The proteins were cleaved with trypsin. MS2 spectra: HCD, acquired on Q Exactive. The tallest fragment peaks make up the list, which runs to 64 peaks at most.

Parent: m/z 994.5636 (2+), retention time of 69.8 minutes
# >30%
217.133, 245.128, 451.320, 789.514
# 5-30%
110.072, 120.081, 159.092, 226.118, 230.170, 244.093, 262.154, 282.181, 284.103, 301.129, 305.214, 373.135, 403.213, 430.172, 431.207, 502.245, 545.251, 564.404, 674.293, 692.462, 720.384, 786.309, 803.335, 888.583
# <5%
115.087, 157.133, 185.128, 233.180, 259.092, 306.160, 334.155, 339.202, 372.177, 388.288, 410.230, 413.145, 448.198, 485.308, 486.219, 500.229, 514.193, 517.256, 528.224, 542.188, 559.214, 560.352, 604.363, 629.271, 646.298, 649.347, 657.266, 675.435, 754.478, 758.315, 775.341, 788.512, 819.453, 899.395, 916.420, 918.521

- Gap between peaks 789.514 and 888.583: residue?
  The residue mass of valine (V) is 99.068, which matches the gap of 99.069.

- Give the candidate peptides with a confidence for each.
  ALPFWNEEIVPQIK[TMTpro]
Confidence: 0.99
Lower-ranked matches: -

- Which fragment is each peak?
  imm. F = 120.081 | a2 = 157.133 | imm. W = 159.092 | b2 = 185.128 | internal-PF-CO = 217.133 | internal-PQ = 226.118 | internal-NE = 244.093 | internal-PF = 245.128 | internal-EE = 259.092 | b3 = 282.181 | internal-WN = 301.129 | intact tag = 305.214 | internal-FW-CO = 306.160 | internal-FW = 334.155 | internal-PQI = 339.202 | internal-EEI = 372.177 | internal-NEE = 373.135 | internal-WNE = 430.172 | internal-PFW = 431.207 | internal-FWN = 448.198 | y1 = 451.320 | internal-NEEI = 486.219 | internal-PFWN = 545.251 | internal-WNEE = 559.214 | y2 = 564.404 | internal-PFWNE = 674.293 | y3-NH3 = 675.435 | y3 = 692.462 | y4 = 789.514 | internal-PFWNEE = 803.335 | y5 = 888.583

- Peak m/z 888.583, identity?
  At m/z 888.583 the ion is y5, which denotes the last 5 residues (VPQIK), charge 1+.

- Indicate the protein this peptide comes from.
  Phosphoglycerate mutase 2 (PGAM2, P15259), residues 163 to 176 (other genes whose proteins hold it: 2).

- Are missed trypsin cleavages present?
  There are none.